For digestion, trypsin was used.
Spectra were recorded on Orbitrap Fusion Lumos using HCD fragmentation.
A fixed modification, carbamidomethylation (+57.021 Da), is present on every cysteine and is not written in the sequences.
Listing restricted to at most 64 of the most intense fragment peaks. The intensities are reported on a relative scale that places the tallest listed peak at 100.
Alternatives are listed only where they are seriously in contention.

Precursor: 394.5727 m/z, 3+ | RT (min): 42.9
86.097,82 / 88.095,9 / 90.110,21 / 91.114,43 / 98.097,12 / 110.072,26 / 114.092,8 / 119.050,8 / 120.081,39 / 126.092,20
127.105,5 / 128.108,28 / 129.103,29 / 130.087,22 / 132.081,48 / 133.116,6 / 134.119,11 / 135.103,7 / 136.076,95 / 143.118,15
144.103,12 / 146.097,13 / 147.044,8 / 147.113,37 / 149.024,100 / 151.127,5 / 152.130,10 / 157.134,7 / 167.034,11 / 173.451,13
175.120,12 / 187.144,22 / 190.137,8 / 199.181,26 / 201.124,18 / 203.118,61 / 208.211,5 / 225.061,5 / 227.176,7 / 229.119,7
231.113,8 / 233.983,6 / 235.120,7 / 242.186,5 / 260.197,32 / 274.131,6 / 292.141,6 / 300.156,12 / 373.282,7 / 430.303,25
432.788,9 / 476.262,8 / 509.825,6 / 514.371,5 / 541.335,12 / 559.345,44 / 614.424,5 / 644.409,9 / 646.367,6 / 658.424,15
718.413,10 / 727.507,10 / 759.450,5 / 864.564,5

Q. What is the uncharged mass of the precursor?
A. 1180.696 Da, which is the difference m/z − 1.00728 multiplied by 3.

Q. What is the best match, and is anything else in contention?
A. YGPHIQLLLK (0.99)

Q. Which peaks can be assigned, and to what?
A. 86.10 = imm. L/I, 110.07 = imm. H, 129.10 = y1-18, 130.09 = y1-17, 136.08 = imm. Y, 147.11 = y1, 187.14 = y3(2+), 242.19 = y2-18, 260.20 = y2, 292.14 = internal-GPH, 373.28 = y3, 432.79 = y7(2+), 476.26 = internal-PHIQ, 509.83 = y9(2+), 614.42 = y5, 727.51 = y6, 864.56 = y7

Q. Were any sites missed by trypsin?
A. None were missed.

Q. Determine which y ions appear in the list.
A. y1, y2, y3, y5, y6, y7 and y9.

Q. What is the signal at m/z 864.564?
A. Peak m/z 864.564 -> y7: the last 7 residues (HIQLLLK), charge 1+.

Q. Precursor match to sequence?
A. The theoretical m/z is 394.5729, which gives an error of -0.5 ppm.